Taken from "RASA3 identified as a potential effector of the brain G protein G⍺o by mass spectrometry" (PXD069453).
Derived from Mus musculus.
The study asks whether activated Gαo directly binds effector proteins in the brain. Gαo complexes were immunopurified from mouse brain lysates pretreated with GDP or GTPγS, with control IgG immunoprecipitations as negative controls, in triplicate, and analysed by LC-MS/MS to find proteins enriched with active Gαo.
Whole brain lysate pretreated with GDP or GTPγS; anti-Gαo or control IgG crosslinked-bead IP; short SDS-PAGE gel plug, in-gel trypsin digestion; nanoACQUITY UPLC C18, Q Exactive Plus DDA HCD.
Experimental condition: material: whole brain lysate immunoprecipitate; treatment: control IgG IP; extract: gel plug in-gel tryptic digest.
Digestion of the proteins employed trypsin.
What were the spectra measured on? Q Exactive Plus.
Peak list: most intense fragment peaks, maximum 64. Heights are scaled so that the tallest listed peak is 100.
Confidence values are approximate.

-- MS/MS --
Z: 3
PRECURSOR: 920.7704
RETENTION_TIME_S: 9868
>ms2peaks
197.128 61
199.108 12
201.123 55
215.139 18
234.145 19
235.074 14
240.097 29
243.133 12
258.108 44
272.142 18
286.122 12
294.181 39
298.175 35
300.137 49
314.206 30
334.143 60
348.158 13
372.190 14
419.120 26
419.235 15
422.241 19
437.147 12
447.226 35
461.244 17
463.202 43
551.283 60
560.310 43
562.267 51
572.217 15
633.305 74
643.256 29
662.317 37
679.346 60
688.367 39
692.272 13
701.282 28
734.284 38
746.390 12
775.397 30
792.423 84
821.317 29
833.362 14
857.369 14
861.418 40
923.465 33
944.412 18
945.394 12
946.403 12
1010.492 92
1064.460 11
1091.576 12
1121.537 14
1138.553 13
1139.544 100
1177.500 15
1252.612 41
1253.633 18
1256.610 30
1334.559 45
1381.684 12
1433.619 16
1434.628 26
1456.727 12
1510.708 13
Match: VSM[+15.9949]ILQSPAFC[+57.0215]EELESMIQEQFK 99%
Mods: oxidation on M3 and carbamidomethylation on C11
Chemical formula: C120H190N28O40S3
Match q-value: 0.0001
Protein: Alpha-adducin (Add1, Q9QYC0)
Location: 58-80
Measured neutral mass: 2759.289 Da
Order taken from the database: V1-M3, P8-C11, F22-K23
Peak annotations: 215.139 [internal EL-CO]; 235.074 [internal SM[+15.9949]]; 240.097 [internal QE-H2O]; 243.133 [internal EL]; 258.108 [internal QE]; 294.181 [y2]; 334.143 [b3]; 348.158 [internal SM[+15.9949]I]; 419.120 [internal C[+57.0215]EE]; 419.235 [a4]; 422.241 [y3]; 437.147 [internal FC[+57.0215]E]; 447.226 [b4]; 461.244 [internal SM[+15.9949]IL]; 551.283 [y4]; 560.310 [b5]; 662.317 [y5-NH3]; 679.346 [y5]; 688.367 [b6]; 734.284 [internal PAFC[+57.0215]EE]; 775.397 [b7]; 792.423 [y6]; 923.465 [y7]; 1010.492 [y8]; 1121.537 [y9-H2O]; 1139.544 [y9]; 1252.612 [y10]; 1381.684 [y11]; 1510.708 [y12]